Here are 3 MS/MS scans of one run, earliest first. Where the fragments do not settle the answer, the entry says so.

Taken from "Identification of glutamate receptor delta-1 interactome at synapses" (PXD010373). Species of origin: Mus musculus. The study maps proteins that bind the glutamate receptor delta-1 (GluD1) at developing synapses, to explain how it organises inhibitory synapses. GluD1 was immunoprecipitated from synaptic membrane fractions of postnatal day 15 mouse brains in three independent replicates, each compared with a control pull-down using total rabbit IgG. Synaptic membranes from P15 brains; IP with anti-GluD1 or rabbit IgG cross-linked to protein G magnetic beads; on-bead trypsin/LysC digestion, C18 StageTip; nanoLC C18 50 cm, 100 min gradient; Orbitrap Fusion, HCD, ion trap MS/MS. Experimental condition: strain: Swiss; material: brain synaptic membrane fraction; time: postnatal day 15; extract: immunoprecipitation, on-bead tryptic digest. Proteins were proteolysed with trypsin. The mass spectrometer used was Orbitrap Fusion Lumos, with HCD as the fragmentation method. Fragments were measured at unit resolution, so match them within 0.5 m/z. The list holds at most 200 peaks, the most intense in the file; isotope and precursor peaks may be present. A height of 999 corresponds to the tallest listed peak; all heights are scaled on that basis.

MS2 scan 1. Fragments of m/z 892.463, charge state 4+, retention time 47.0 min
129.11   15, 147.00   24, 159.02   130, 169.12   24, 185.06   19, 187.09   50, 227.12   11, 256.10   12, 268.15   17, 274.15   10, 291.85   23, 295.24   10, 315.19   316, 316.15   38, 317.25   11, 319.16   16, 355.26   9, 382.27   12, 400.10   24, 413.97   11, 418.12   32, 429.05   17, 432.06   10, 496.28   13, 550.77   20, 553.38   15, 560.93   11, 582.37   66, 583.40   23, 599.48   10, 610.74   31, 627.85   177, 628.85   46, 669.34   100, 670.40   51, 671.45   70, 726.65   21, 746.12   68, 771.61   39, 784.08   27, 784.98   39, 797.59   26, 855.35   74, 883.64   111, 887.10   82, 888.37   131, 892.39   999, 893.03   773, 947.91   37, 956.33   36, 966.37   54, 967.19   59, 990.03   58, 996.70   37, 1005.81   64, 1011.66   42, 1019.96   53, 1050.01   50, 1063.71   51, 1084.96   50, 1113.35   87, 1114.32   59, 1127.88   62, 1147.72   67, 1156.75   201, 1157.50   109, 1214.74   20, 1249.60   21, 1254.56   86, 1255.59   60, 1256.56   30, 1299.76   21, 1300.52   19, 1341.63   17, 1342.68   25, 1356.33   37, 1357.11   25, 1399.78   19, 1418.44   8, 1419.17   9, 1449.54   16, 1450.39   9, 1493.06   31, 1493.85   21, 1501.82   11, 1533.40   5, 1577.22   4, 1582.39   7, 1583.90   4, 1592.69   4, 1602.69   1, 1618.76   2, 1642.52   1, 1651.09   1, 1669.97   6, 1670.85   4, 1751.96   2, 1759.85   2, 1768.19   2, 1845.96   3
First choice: SVSGSPEPAAKKPPAPPSPVQSQSPSTNWSPAVPAK isolated at M+1, 85%
Fragment matches:
  129.11 y1-18
  147.00 y1
  159.02 W immonium
  169.12 b2-18
  187.09 b2
  256.10 b3-18
  274.15 b3
  291.85 y6^2
  315.19 y3
  400.10 b5-18
  418.12 b5
  582.37 y6
  583.40 y6+i
  627.85 y12^2
  669.34 y7
  670.40 y7+i
  671.45 y13^2
  771.61 b24^3
  855.35 y8
  996.70 b21-18^2
  1005.81 b21^2
  1011.66 b11
  1113.35 b23^2
  1147.72 b24-18^2
  1156.75 b24^2
  1254.56 y12
  1255.59 y12+i
  1341.63 y13
  1342.68 y26^2
  1356.33 b28^2
  1449.54 b29^2
  1493.06 b30^2
  1501.82 b16

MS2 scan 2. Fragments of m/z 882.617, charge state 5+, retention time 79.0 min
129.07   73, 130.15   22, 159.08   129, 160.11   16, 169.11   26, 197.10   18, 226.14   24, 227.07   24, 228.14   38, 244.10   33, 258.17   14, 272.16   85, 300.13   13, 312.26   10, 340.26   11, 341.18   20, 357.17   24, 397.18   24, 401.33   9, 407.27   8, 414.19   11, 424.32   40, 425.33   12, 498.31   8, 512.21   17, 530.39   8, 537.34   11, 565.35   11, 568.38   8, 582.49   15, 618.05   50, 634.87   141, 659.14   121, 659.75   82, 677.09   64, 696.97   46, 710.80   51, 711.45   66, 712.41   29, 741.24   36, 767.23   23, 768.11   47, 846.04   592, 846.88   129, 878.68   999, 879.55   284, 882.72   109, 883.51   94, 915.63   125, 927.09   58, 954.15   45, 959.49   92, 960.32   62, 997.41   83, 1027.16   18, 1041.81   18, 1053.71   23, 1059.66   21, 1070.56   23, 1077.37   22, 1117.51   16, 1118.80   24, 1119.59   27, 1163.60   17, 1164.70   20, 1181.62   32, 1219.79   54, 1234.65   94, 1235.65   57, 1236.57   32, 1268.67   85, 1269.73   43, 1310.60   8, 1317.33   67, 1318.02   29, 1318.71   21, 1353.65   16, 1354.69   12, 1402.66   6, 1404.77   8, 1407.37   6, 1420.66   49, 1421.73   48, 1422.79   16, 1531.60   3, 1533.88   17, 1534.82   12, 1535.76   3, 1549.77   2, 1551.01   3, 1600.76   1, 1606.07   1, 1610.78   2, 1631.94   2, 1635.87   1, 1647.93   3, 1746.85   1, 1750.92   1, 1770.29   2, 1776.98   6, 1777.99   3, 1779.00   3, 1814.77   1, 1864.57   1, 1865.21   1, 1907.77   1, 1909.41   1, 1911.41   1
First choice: KVPVPEGLDLDAWINEPPSDSES(+79.97)EDEKPKAIFHEEEPR, 35%; or KVPVPEGLDLDAWINEPPSDS(+79.97)ESEDEKPKAIFHEEEPR, 30%; or KVPVPEGLDLDAWINEPPS(+79.97)DSESEDEKPKAIFHEEEPR, 15%
Fragment matches (top candidate):
  159.08 W immonium
  228.14 b2
  272.16 y2
  424.32 b4
  425.33 b4+i
  618.05 b12^2
  659.14 y5
  677.09 y11^2
  710.80 b13^2
  846.04 y21^3 or y22-98^3
  878.68 y22^3
  915.63 y23-18^3
  959.49 y24^3
  997.41 y25^3
  1234.65 b12
  1235.65 b12+i
  1268.67 y21^2
  1317.33 y22^2
  1420.66 b13
  1421.73 b13+i

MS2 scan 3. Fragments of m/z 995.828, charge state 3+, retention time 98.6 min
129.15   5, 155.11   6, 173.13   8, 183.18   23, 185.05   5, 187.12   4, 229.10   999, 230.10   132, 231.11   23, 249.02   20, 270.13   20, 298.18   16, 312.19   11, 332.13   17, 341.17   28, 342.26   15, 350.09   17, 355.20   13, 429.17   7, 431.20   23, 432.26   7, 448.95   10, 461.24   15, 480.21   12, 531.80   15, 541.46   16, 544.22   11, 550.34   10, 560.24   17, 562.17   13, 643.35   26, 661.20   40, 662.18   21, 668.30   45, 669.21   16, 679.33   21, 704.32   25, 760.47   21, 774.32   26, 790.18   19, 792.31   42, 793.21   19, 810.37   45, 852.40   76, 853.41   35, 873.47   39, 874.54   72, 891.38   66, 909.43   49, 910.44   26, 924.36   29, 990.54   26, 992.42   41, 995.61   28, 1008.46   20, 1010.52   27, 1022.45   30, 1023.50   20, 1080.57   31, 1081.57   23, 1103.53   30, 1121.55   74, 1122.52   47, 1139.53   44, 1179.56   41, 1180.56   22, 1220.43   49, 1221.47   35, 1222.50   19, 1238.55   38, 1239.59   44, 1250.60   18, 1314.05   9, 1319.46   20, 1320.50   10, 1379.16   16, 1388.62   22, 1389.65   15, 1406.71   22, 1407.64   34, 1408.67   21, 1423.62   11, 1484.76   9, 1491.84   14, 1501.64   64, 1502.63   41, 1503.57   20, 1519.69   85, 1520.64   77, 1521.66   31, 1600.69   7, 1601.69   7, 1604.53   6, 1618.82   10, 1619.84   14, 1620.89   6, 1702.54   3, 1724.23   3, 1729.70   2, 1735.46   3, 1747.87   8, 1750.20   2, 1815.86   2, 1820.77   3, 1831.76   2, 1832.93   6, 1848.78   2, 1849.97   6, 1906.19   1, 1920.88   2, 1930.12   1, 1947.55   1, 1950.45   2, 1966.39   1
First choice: TFTVTEMVTEVPGDAPTEPEKPEASIPL, 99%
Fragment matches:
  229.10 y2
  431.20 b4-18
  432.26 b4-18+i
  679.33 b6
  704.32 y13^2
  792.31 b7-18
  793.21 b7-18+i
  810.37 b7
  874.54 y17^2
  891.38 b8-18
  909.43 b8
  910.44 b8+i
  992.42 b9-18
  1010.52 b9
  1080.57 y10
  1081.57 y10+i
  1139.53 b10
  1179.56 b22^2
  1238.55 b11
  1407.64 y13
  1408.67 y13+i
  1747.87 y17